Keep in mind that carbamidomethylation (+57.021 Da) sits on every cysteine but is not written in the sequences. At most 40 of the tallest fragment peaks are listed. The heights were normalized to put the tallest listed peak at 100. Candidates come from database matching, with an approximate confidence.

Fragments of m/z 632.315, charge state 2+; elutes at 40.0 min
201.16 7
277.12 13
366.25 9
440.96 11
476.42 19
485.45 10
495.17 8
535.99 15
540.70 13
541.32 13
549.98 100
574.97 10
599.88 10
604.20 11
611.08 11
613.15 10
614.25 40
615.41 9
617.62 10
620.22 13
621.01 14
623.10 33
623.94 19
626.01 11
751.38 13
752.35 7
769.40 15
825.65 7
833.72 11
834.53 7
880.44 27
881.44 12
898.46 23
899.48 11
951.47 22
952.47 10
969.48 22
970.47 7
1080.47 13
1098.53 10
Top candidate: EQLRELEAEF
Chance of being right: 45%
Other candidates: EQIRELEAEF 45%
Observed mass: 1262.615 Da
What each peak is (top candidate):
201.16 7 ?
277.12 13 y2-H2O
366.25 9 y3
440.96 11 ?
476.42 19 ?
485.45 10 b8++
495.17 8 y4
535.99 15 ?
540.70 13 ?
541.32 13 ?
549.98 100 b9++
574.97 10 ?
599.88 10 ?
604.20 11 ?
611.08 11 ?
613.15 10 ?
614.25 40 ?
615.41 9 ?
617.62 10 ?
620.22 13 ?
621.01 14 ?
623.10 33 p-H2O++
623.94 19 ?
626.01 11 ?
751.38 13 b6-H2O
752.35 7 ?
769.40 15 b6
825.65 7 ?
833.72 11 ?
834.53 7 ?
880.44 27 b7-H2O
881.44 12 ?
898.46 23 b7
899.48 11 b7 M+1
951.47 22 b8-H2O
952.47 10 ?
969.48 22 b8
970.47 7 b8 M+1
1080.47 13 b9-H2O
1098.53 10 b9

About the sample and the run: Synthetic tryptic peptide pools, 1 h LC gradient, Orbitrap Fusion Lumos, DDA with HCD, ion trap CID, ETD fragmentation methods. Sample details: run type: standard; material: synthetic tryptic peptide pool. Note that fragmentation was by CID. Fragment tolerance: 0.5 m/z. These are synthetic peptides, not a digest.